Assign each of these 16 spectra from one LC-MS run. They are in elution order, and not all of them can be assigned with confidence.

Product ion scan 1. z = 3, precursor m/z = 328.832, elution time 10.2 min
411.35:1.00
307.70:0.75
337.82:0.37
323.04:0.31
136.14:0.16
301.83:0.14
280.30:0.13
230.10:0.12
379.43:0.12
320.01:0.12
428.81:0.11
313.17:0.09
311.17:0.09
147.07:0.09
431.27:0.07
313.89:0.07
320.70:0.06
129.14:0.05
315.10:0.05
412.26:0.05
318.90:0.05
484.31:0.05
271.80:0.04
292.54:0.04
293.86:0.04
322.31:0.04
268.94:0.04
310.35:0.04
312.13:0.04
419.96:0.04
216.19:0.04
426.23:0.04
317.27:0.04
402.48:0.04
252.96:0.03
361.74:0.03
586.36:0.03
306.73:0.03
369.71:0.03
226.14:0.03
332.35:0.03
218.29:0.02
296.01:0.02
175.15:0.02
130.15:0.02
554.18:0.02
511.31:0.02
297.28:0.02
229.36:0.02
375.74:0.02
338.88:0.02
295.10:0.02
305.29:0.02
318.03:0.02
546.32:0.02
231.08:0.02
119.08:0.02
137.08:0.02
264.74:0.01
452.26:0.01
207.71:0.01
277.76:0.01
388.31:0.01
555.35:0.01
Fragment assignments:
  147.07 y1
  218.29 y2
  431.27 y4
  216.19 y4 2+
  280.30 y5 2+
  337.82 y6 2+
  411.35 y7 2+
  311.17 b2
  426.23 b3
  323.04 p-H2O 3+
  136.14 immonium Y
Rank 1: YM[Oxidation]DKVNAK
Certainty: firm, 99%
Modified residues: oxidation on M2
Calculated mass: 983.4746 Da
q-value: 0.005

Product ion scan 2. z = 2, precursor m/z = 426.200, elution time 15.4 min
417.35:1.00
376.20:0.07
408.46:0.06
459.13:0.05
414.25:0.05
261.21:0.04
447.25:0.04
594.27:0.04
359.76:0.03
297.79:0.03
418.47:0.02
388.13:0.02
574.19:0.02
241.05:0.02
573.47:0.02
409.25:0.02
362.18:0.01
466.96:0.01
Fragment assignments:
  261.21 y3
  376.20 y4
  447.25 y5
  594.27 y6
  297.79 y6 2+
  459.13 b4-NH3
  417.35 p-H2O 2+
Rank 1: QEFADGGK
Certainty: firm, 99%
Modified residues: none
Calculated mass: 850.3821 Da
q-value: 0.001

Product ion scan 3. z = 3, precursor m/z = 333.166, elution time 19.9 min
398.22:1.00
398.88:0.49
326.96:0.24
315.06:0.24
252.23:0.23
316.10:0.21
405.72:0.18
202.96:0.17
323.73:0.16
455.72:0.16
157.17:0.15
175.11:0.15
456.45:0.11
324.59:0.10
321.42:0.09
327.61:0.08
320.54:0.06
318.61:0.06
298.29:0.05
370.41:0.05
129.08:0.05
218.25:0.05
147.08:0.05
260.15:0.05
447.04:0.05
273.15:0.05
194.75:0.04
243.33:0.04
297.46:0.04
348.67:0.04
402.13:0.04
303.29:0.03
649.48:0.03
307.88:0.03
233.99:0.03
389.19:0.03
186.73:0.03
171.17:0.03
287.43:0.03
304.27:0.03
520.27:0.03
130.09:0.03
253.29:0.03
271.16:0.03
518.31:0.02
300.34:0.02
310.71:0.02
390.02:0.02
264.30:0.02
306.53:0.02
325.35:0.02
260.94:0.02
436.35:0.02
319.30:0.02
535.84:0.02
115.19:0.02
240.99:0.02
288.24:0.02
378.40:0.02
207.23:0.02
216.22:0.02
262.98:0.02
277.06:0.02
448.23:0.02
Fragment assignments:
  147.08 y1
  260.15 y2
  252.23 y4 2+
  398.22 y6 2+
  455.72 y7 2+
  202.96 b2
  175.11 a2
Rank 1: SDYEDKIK
Certainty: firm, 99%
Modified residues: none
Calculated mass: 996.4764 Da
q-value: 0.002

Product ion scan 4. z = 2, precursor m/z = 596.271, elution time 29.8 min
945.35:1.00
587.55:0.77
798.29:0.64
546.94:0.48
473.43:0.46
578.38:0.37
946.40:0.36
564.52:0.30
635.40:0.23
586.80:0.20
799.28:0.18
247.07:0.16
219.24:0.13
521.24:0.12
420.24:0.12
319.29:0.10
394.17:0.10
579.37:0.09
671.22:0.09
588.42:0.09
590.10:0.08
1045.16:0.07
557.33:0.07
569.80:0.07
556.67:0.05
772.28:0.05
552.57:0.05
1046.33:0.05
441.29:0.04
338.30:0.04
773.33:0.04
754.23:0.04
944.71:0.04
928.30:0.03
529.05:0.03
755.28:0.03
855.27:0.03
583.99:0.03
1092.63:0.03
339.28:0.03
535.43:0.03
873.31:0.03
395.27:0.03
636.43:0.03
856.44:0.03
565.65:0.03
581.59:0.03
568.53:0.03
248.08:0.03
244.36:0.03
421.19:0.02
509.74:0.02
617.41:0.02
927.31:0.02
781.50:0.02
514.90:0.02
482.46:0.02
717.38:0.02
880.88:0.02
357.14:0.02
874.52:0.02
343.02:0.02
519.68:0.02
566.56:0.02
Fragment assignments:
  319.29 y3
  420.24 y4
  521.24 y5
  635.40 y6
  798.29 y7
  945.35 y8
  473.43 y8 2+
  546.94 y9 2+
  247.07 b2
  394.17 b3
  557.33 b4
  671.22 b5
  772.28 b6
  873.31 b7
  617.41 y6-H2O
  927.31 y8-H2O
  928.30 y8-NH3
  754.23 b6-H2O
  855.27 b7-H2O
  219.24 a2
  587.55 p-H2O 2+
  395.27 b3 13C
  421.19 y4 13C
  636.43 y6 13C
  799.28 y7 13C
  946.40 y8 13C
Rank 1: VFM[Oxidation]YNTTGDK
Certainty: firm, 99%
Modified residues: oxidation on M3
Calculated mass: 1190.5278 Da
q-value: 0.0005

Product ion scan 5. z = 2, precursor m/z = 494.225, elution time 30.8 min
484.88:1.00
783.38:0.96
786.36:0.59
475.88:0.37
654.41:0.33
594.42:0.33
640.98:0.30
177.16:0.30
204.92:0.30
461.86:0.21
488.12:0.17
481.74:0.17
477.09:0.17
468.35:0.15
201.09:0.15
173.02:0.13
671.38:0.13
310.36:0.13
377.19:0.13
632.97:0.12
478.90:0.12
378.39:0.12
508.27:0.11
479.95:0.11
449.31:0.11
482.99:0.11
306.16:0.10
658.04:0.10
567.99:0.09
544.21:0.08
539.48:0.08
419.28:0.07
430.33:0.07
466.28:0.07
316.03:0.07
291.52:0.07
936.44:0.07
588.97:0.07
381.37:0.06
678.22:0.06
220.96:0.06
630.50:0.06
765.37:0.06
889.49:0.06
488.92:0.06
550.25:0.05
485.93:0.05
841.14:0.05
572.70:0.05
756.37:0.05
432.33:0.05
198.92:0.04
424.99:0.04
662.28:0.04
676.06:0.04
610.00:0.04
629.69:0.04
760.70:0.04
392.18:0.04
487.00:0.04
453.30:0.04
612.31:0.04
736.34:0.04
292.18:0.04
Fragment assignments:
  310.36 y2
  381.37 y3
  539.48 y5
  654.41 y6
  783.38 y7
  449.31 b4
  550.25 b5
  678.22 b7
  292.18 y2-H2O
  765.37 y7-H2O
  177.16 a2
  306.16 a3
  484.88 p-H2O 2+
Rank 1: GFEDTGAYK
Certainty: firm, 99%
Modified residues: none
Calculated mass: 986.4345 Da
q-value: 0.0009

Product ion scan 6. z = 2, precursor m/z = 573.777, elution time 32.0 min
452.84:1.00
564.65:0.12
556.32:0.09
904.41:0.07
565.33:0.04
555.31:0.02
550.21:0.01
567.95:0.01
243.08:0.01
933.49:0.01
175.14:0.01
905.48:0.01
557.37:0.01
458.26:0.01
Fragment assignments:
  175.14 y1
  904.41 y7
  452.84 y7 2+
  243.08 b2
  564.65 p-H2O 2+
  905.48 y7 13C
Rank 1: EIPEQDM[Oxidation]IR
Certainty: good, 90%
Modified residues: oxidation on M7
Calculated mass: 1145.5387 Da
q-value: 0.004

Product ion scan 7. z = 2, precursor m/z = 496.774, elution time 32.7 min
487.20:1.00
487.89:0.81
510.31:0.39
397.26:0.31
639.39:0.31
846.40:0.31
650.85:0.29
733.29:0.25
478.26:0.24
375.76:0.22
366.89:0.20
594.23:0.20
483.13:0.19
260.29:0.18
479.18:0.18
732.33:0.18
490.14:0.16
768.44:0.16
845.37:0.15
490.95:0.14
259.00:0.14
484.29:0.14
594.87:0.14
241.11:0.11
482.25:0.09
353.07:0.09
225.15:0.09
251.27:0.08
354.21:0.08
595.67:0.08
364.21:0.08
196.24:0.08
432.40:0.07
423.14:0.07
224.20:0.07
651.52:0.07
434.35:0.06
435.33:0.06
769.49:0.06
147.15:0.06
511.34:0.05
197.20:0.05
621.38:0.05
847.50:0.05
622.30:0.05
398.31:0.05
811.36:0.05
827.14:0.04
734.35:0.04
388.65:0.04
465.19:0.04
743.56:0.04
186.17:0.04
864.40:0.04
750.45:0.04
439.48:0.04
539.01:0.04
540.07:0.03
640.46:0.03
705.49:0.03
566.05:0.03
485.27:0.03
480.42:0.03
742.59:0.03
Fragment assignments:
  147.15 y1
  260.29 y2
  397.26 y3
  510.31 y4
  639.39 y5
  768.44 y6
  225.15 b2
  483.13 b4
  733.29 b6
  846.40 b7
  621.38 y5-H2O
  750.45 y6-H2O
  375.76 y6-H2O 2+
  864.40 y7-NH3
  465.19 b4-H2O
  487.89 p-H2O 2+
  398.31 y3 13C
  511.34 y4 13C
  640.46 y5 13C
  734.35 b6 13C
  769.49 y6 13C
  847.50 b7 13C
Rank 1: [Gln->pyro-Glu]-QLEELHIK
Certainty: firm, 99%
Modified residues: cyclisation to pyroglutamate on the N-terminus
Calculated mass: 991.5338 Da
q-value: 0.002

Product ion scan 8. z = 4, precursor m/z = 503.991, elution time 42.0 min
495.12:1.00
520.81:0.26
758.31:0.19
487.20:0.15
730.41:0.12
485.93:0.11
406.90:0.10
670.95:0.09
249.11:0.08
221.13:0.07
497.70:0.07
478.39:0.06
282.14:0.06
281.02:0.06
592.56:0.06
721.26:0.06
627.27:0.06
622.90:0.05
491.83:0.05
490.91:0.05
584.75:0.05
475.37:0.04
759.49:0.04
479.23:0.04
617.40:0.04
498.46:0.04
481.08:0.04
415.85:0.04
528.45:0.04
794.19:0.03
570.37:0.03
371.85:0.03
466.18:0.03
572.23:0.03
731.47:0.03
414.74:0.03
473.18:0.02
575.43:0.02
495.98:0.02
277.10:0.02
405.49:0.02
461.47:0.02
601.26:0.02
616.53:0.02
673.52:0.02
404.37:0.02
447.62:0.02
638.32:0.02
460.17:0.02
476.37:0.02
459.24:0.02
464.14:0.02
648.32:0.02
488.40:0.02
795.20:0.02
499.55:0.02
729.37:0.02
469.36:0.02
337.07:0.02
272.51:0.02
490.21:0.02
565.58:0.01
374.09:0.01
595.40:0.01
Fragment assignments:
  406.90 y6 2+
  520.81 y8 2+
  570.37 y9 2+
  670.95 y11 2+
  572.23 b6
  487.20 b10 2+
Rank 1: KDGGTLTSNVIDM[Oxidation]HSMYK
Certainty: fair, 70%
Lower-ranked matches: KDGGTLTSNVIDMHSM[Oxidation]YK, speculative, 30%
Same sequence; the site is what is uncertain.

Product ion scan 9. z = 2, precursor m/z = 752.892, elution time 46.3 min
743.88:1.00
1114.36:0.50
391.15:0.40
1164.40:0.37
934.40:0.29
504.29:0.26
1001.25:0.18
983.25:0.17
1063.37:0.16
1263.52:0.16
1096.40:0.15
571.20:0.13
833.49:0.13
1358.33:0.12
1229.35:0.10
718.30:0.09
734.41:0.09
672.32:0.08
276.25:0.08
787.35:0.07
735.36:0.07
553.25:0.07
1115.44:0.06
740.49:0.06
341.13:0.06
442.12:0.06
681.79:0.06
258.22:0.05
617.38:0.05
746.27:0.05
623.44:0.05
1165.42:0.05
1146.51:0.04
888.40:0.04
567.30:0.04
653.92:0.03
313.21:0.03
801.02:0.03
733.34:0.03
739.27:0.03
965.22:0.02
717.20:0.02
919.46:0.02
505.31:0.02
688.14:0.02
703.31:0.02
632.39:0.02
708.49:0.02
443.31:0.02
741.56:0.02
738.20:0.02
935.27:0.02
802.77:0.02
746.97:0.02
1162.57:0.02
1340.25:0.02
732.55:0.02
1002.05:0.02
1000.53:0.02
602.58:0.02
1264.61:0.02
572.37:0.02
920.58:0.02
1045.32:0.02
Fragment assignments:
  276.25 y2
  391.15 y3
  504.29 y4
  617.38 y5
  718.30 y6
  833.49 y7
  934.40 y8
  1063.37 y9
  1164.40 y10
  1263.52 y11
  632.39 y11 2+
  681.79 y12 2+
  717.20 y13 2+
  341.13 b4
  442.12 b5
  571.20 b6
  672.32 b7
  787.35 b8
  888.40 b9
  1001.25 b10
  1114.36 b11
  1229.35 b12
  1358.33 b13
  1146.51 y10-H2O
  553.25 b6-H2O
  983.25 b10-H2O
  1096.40 b11-H2O
  313.21 a4
  743.88 p-H2O 2+
  443.31 b5 13C
  505.31 y4 13C
  572.37 b6 13C
  935.27 y8 13C
  1002.05 b10 13C
  1115.44 b11 13C
  1165.42 y10 13C
  1264.61 y11 13C
Rank 1: AAVVTETDTIIDEK
Certainty: firm, 99%
Modified residues: none
Calculated mass: 1503.7668 Da
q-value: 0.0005

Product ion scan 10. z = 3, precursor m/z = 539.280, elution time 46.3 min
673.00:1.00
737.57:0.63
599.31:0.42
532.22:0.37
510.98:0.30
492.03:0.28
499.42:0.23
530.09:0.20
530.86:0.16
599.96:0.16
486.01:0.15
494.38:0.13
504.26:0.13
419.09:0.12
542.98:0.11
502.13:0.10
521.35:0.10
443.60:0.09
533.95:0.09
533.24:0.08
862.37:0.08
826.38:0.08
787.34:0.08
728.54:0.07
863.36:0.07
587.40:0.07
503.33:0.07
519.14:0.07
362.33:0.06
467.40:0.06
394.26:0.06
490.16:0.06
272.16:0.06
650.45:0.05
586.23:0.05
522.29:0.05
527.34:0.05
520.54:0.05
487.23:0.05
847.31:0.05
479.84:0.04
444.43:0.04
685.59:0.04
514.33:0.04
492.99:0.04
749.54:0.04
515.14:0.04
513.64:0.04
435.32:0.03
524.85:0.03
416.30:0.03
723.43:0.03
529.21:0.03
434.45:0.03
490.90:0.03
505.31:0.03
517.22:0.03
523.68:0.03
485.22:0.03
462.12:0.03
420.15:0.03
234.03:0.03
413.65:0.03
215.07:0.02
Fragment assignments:
  416.30 y4
  787.34 y7
  443.60 y8 2+
  494.38 y9 2+
  542.98 y10 2+
  599.31 y11 2+
  673.00 y12 2+
  737.57 y13 2+
  492.03 y13 3+
  272.16 b3
  419.09 b4
  532.22 b5
  504.26 a5
  420.15 b4 13C
  533.24 b5 13C
Rank 1: AAEFIPTVHM[Oxidation]SLAGR
Certainty: firm, 99%
Modified residues: oxidation on M10
Calculated mass: 1614.8188 Da
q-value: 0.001

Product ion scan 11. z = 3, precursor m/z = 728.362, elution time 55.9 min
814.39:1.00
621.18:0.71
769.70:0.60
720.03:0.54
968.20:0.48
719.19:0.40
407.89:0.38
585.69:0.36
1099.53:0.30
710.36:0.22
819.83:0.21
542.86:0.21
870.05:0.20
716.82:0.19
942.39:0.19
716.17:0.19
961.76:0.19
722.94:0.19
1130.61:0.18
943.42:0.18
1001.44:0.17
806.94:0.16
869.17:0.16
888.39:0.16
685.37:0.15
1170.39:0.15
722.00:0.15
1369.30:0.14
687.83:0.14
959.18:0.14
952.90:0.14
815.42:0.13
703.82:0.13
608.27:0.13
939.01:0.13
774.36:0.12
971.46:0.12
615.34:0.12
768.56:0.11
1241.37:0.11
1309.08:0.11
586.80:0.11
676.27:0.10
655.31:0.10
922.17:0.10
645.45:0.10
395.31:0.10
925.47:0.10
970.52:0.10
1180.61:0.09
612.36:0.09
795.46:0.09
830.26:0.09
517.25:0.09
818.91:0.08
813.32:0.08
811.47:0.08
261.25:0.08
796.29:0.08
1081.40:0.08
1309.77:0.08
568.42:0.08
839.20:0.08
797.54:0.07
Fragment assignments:
  261.25 y2
  814.39 y7
  407.89 y7 2+
  942.39 y8
  542.86 y10 2+
  968.20 y18 2+
  830.26 b7
  1099.53 b10
  1170.39 b11
  585.69 b11 2+
  1241.37 b12
  685.37 b13 2+
  797.54 y7-NH3
  568.42 b5-H2O
  1081.40 b10-H2O
  676.27 b13-H2O 2+
  952.90 b18-H2O 2+
  621.18 b12 2+ or y12 2+
  925.47 y8-NH3 or b8-H2O
  815.42 y7 13C
Rank 1: TFSSYEDLGVAAQPQNTLNK
Certainty: good, 90%
Modified residues: none
Calculated mass: 2182.0542 Da
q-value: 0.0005

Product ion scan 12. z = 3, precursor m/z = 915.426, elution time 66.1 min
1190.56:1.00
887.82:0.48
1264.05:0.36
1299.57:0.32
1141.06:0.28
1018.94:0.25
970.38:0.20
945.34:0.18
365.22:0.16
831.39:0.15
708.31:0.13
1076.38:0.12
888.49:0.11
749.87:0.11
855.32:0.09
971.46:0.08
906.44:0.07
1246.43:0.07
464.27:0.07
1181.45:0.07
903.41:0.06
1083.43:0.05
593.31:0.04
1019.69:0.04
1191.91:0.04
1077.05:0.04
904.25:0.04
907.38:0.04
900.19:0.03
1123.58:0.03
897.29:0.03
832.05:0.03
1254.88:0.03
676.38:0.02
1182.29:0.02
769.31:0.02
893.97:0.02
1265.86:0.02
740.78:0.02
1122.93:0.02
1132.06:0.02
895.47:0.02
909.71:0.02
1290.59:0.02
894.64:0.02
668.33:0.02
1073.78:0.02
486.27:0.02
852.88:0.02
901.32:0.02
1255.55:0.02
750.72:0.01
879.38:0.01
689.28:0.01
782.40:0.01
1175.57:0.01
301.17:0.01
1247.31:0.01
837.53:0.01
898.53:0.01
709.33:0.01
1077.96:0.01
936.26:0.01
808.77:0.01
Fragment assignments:
  365.22 y3
  464.27 y4
  593.31 y5
  708.31 y6
  855.32 y7
  970.38 y8
  1083.43 y9
  1246.43 y10
  749.87 b14 2+
  831.39 b15 2+
  945.34 b17 2+
  1018.94 b18 2+
  1076.38 b19 2+
  1141.06 b20 2+
  1190.56 b21 2+
  1264.05 b22 2+
  1299.57 b23 2+
  676.38 b13-H2O 2+
  740.78 b14-H2O 2+
  887.82 b16 2+ or y15 2+
  709.33 y6 13C
  1247.31 y10 13C
Rank 1: HM[Oxidation]QVGPAYAPITSEYLDFDEVM[Oxidation]AK
Certainty: firm, 99%
Modified residues: oxidation on M2 and oxidation on M22
Calculated mass: 2743.2510 Da
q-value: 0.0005

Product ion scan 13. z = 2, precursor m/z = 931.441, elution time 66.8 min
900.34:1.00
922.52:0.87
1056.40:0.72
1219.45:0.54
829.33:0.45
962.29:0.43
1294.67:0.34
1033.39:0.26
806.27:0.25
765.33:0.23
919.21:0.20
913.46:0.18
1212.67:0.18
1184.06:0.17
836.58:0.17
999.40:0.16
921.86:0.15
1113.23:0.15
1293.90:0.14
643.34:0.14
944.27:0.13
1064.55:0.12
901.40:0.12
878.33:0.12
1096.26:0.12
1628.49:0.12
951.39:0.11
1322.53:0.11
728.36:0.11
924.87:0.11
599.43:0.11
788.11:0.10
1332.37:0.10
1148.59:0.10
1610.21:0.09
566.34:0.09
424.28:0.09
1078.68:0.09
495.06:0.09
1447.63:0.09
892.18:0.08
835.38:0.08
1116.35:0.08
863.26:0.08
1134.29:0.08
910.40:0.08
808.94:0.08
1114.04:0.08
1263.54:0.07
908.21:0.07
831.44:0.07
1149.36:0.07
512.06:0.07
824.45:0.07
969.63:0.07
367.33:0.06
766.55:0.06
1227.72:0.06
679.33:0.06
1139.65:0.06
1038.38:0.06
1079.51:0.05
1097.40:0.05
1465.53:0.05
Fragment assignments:
  728.36 y6
  829.33 y7
  900.34 y8
  999.40 y9
  1056.40 y10
  1219.45 y11
  1447.63 y13
  824.45 y15 2+
  643.34 b6
  806.27 b7
  863.26 b8
  962.29 b9
  1033.39 b10
  1263.54 b12
  1465.53 b14
  1038.38 y10-H2O
  512.06 b5-H2O
  835.38 a8
  922.52 p-H2O 2+
  901.40 y8 13C
Rank 1: ITAEDIYGVATEDSYSK
Certainty: firm, 99%
Modified residues: none
Calculated mass: 1860.8629 Da
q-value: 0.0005

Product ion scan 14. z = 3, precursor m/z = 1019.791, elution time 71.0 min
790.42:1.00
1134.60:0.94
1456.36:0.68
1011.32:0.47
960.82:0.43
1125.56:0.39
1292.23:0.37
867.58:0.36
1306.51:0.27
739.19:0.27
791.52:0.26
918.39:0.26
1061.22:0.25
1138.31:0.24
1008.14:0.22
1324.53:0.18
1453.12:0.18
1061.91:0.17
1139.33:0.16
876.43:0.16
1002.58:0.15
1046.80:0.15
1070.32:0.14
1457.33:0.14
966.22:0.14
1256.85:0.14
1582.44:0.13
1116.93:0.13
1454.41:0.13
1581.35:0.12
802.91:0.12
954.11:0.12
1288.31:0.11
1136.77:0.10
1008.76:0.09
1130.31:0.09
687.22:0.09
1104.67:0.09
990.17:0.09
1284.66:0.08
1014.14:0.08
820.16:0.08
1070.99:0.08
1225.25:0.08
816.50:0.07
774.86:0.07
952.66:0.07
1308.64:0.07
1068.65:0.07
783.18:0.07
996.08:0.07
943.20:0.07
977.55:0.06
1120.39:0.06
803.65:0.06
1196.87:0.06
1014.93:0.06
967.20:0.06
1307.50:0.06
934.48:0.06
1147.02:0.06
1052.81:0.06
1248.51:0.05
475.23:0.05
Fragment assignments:
  475.23 y4
  790.42 y7
  918.39 y8
  1104.67 y9
  1306.51 y11
  802.91 y15 2+
  867.58 y16 2+
  960.82 y18 2+
  996.08 y19 2+
  1046.80 y20 2+
  1196.87 y24 2+
  966.22 b11
  1138.31 b13
  1225.25 b14
  1324.53 b15
  876.43 b20 2+
  977.55 b22 2+
  1070.32 b23 2+
  1134.60 b24 2+
  1256.85 b26 2+
  1292.23 b27 2+
  1456.36 b30 2+
  1120.39 b13-H2O
  1125.56 b24-H2O 2+
  820.16 b19 2+ or b10-NH3
  967.20 b11 13C
  1139.33 b13 13C
  1307.50 y11 13C
Rank 1: TDTSSSSGGGETASVEGAGIDSWQPFADNVK
Certainty: firm, 99%
Modified residues: none
Calculated mass: 3056.3483 Da
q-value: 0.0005

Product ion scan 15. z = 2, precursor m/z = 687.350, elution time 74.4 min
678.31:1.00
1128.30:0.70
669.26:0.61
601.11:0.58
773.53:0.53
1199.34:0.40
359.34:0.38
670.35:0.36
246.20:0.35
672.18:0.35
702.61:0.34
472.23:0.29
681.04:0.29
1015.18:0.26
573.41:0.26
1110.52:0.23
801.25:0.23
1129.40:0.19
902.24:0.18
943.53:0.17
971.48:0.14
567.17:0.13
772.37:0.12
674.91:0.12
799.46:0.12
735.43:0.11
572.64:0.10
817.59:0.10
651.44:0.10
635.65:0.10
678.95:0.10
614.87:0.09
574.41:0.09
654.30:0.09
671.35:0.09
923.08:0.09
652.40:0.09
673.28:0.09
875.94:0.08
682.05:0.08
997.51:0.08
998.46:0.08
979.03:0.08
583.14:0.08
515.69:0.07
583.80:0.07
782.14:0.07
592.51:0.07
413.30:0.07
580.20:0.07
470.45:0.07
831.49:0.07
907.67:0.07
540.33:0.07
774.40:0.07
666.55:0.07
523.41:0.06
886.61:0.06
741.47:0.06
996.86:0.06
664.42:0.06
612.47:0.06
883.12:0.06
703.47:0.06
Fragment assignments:
  246.20 y2
  359.34 y3
  472.23 y4
  573.41 y5
  702.61 y6
  773.53 y7
  886.61 y8
  943.53 y9
  601.11 b6
  672.18 b7
  801.25 b8
  902.24 b9
  1015.18 b10
  1128.30 b11
  1199.34 b12
  583.14 b6-H2O
  654.30 b7-H2O
  997.51 b10-H2O
  1110.52 b11-H2O
  678.31 p-H2O 2+
  574.41 y5 13C
  673.28 b7 13C
  703.47 y6 13C
  774.40 y7 13C
  1129.40 b11 13C
Rank 1: DDAEGLAETILAR
Certainty: firm, 99%
Modified residues: none
Calculated mass: 1372.6834 Da
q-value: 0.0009

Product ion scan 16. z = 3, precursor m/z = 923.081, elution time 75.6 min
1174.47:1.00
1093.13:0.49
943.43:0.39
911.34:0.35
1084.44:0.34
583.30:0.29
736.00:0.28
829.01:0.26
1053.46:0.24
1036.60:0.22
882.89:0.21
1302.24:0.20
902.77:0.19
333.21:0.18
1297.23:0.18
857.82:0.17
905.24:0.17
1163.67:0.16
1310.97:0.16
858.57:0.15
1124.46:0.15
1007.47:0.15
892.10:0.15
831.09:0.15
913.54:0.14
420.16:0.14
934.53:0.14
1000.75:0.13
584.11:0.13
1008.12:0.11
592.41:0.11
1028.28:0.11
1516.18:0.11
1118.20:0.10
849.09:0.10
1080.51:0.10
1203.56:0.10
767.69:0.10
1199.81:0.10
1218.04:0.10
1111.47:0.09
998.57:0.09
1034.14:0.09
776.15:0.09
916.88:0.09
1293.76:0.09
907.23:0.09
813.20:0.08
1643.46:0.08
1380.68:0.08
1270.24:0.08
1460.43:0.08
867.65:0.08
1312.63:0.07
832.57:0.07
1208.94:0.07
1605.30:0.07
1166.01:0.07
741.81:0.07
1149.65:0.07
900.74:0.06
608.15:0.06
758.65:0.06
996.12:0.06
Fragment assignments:
  333.21 y2
  420.16 y3
  583.30 y4
  1053.46 y9
  1124.46 y10
  736.00 y13 2+
  829.01 y15 2+
  1007.47 y18 2+
  1111.47 b10
  758.65 b14 2+
  1643.46 b15
  857.82 b16 2+
  1000.75 b19 2+
  1036.60 b20 2+
  1093.13 b21 2+
  1174.47 b22 2+
  1218.04 b23 2+
  1310.97 b24 2+
  998.57 y18-H2O 2+
  849.09 b16-H2O 2+
  1084.44 b21-H2O 2+
  1208.94 b23-H2O 2+
  1302.24 b24-H2O 2+
  584.11 y4 13C
Rank 1: LADGSFYELDADAM[Oxidation]QAGNDALYSWK
Certainty: good, 90%
Modified residues: oxidation on M14
Calculated mass: 2766.2119 Da
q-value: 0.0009

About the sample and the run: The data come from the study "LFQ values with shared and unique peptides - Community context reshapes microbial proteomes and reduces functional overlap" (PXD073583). Cell pellets sonicated, proteins separated by SDS-PAGE with in-gel digestion, or S-Trap plus basic pH reversed-phase fractionation for pairwise pellets; supernatants enriched with StrataClean beads then gel. C18 nanoLC, CID data-dependent MS/MS on LTQ Orbitrap, Velos Pro or Elite. Conditions of this sample: medium: YCFA medium. The protease used was trypsin. MS/MS fragmentation: CID. Fragment tolerance: 0.5 m/z.